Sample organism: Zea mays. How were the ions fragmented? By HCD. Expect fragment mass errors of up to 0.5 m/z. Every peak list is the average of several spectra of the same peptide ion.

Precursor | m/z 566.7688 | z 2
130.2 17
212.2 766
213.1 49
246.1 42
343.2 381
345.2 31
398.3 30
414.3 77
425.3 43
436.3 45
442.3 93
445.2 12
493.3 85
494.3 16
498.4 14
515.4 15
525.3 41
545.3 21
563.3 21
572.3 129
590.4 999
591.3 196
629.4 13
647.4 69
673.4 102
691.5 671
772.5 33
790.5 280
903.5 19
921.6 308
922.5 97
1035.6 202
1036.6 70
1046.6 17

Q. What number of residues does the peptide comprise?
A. Residue count: 11.

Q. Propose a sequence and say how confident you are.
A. PNMVTPGSDSK
Match probability: 99%
Other candidates: none

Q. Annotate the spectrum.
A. y6 = 590.4, b2 = 212.2, y7 = 691.5, b3 = 343.2, y9 = 921.6, y8 = 790.5, y10 = 1035.6, y6 13C = 591.3, y6-H2O = 572.3, y7-H2O = 673.4, y9 13C = 922.5, b4 = 442.3, y5 = 493.3, a4 = 414.3, y10 13C = 1036.6, y4 = 436.3, b4-NH3 = 425.3, b5-H2O = 525.3, y8-H2O = 772.5, y9-H2O = 903.5, y5 13C = 494.3

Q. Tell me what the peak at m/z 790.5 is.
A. m/z 790.5 is assigned as y8, that is, the last 8 residues (VTPGSDSK), charge 1+.

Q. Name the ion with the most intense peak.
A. m/z 590.4 represents y6, namely the last 6 residues (PGSDSK), charge 1+.